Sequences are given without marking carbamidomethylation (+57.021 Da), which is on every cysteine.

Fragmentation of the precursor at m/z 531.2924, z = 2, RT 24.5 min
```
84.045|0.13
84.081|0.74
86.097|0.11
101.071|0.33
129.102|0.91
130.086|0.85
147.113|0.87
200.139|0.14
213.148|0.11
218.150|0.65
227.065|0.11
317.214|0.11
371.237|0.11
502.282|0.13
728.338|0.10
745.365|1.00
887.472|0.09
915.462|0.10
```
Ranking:
* RLTMQDVAK	confident
Modifications: none; Matched intensity: 97%; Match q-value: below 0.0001; Observed mass: 1060.570 Da
Interpreted peaks: 745.365: b6, 129.102: y1-H2O, 147.113: y1, 130.086: y1-NH3, 84.081: immonium K-NH3, 218.150: y2, 101.071: immonium Q, 200.139: y2-H2O, 84.045: immonium Q-NH3, 502.282: b4, 317.214: y3, 371.237: b3, 86.097: immonium L/I, 728.338: b6-NH3, 915.462: b8, 887.472: y8-H2O

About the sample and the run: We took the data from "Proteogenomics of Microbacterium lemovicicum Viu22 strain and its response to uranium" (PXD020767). The sample was prepared from Microbacterium sp. LEw-1055. Sample conditions: strain: Viu22. The peptides result from digestion with trypsin. The mass spectrometer used for acquisition was Q Exactive HF.